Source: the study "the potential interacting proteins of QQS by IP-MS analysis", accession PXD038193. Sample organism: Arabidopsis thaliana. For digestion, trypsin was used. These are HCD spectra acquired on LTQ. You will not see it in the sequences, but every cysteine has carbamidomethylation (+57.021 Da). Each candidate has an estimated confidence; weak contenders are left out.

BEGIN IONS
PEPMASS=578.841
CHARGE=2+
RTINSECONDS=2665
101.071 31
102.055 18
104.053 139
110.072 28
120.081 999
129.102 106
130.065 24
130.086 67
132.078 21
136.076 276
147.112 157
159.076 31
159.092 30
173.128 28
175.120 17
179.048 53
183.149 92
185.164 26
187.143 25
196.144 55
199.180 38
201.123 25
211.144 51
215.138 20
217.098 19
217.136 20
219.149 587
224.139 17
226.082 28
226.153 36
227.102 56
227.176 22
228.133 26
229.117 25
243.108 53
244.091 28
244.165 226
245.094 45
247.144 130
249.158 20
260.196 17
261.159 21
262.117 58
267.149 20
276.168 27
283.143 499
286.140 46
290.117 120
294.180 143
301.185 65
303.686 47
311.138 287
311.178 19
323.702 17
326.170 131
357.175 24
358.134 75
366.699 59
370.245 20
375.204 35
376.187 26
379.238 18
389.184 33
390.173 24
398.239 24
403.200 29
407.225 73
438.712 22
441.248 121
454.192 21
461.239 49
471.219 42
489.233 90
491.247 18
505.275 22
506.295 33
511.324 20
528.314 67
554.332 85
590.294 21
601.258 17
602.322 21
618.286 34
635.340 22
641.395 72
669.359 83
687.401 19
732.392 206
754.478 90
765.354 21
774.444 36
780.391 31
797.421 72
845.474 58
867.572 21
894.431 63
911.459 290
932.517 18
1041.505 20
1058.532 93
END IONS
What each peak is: y1 147.112, y2 244.165, y6 528.314, y7 641.395, y8 754.478, y9 867.572, b2 159.076, b3 290.117, b4 403.200, y1-H2O 129.102, y1-NH3 130.086, y2-H2O 226.153, a3 262.117, a4 375.204, Imm-M 104.053
Sequence: TGMIILGGGLPK, probable
PTMs: none
Theoretical neutral mass: 1155.6686 Da
Order not shown by the fragments: T1-G2, G7-L10
Probably mixed in: VFNQDLFFK, charge 2, m/z 579.30; its peaks: b2 247.144, y2 294.180, y3 441.248, y4 554.332, y5 669.359, y6 797.421, y7 911.459, y8 1058.532